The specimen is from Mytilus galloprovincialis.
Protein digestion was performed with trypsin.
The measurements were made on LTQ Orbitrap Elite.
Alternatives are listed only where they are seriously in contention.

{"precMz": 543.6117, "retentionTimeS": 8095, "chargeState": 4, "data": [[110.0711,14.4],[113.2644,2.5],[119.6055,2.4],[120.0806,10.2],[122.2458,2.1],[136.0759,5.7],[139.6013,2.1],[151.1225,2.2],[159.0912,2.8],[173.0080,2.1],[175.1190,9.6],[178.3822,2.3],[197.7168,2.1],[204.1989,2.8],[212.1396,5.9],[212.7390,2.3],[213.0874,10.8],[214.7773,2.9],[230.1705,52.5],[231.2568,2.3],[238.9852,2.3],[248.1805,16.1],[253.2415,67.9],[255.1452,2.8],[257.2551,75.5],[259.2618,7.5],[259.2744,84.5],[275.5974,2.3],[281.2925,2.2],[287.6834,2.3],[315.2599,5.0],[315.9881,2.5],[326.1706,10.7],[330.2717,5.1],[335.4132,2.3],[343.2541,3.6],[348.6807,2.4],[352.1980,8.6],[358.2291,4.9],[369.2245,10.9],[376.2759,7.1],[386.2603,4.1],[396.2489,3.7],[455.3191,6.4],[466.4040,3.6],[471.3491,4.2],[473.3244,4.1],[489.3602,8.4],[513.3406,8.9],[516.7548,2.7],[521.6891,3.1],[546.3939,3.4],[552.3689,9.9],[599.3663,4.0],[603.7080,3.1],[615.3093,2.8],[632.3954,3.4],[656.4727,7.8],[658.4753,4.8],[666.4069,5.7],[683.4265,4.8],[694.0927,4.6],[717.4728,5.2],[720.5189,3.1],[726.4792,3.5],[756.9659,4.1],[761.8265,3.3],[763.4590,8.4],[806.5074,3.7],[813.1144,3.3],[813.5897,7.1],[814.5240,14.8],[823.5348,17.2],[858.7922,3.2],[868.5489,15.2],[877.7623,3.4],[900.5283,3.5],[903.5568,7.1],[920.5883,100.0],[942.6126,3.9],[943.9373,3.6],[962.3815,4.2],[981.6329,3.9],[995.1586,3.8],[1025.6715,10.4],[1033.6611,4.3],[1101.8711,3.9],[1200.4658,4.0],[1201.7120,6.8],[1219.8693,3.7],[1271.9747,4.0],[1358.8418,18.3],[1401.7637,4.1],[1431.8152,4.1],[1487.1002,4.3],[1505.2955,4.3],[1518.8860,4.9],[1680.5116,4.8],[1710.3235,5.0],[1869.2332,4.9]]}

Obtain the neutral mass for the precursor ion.
The neutral mass is 2170.418 Da, from (m/z − 1.00728) × 4.

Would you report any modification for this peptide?
Yes, a TMT 6/10/11-plex tag on the N-terminus, a TMT 6/10/11-plex tag on K2 and a TMT 6/10/11-plex tag on K10.

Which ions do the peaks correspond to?
175.1190 [y1]; 369.2245 [y3]; 726.4792 [y4]; 823.5348 [y5]; 920.5883 [y6]; 1033.6611 [y7]; 1358.8418 [y10]; 343.2541 [b1]; 813.5897 [b3]; 1025.6715 [b5]; 513.3406 [b5²⁺]; 255.1452 [y2-NH3]; 352.1980 [y3-NH3]; 806.5074 [y5-NH3]; 903.5568 [y6-NH3]; 315.2599 [a1]; 326.1706 [int(LPD)]; 552.3689 [int(PPK[TMT6plex])]; 683.4265 [int(K[TMT6plex]LPD)]; 230.1705 [intact tag]

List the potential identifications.
[TMT6plex]-LK[TMT6plex]LPDIIPPK[TMT6plex]PPR
Probability correct: 99%

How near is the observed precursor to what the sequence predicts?
Theoretical m/z 543.6116; mass error +0.1 ppm.